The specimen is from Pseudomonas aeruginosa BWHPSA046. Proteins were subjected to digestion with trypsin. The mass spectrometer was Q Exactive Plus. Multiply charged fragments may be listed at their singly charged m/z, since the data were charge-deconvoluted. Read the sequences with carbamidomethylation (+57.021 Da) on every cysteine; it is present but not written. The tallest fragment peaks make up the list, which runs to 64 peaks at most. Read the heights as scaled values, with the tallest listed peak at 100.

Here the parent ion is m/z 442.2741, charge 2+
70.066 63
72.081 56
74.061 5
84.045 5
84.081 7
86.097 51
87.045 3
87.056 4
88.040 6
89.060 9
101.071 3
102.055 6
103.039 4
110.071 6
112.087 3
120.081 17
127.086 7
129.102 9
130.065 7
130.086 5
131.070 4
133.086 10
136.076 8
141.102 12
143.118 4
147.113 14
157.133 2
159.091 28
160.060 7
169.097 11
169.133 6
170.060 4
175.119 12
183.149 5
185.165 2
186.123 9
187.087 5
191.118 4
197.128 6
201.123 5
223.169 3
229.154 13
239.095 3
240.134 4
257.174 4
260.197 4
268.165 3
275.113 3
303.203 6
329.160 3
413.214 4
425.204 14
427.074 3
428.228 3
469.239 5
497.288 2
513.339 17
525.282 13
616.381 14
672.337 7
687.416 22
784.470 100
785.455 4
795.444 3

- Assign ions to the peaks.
  147.11 y1+ +K, 260.20 y2+ +I, 616.38 y5+ +AWV, 687.42 y6+ +A, 784.47 y7+ +P, 197.13 b2+ +VP, 268.17 b3+ +A, 525.28 b5+ +AW, 129.10 y1-H2O+, 130.09 y1-NH3+, 169.13 a2+, 497.29 a5+, 141.10 int PA-CO, 169.10 int PA, 240.13 int PAA, 329.16 int AAW, 428.23 int AAWV, 70.07 immonium P, 72.08 immonium V, 84.08 immonium K-NH3, 86.10 immonium L/I, 159.09 immonium W

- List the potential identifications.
  1. VPAAWVIK	99%

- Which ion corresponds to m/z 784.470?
  m/z 784.470: y7+, the last 7 residues (PAAWVIK), charge 1+.

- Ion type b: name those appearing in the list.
  b2, b3 and b5.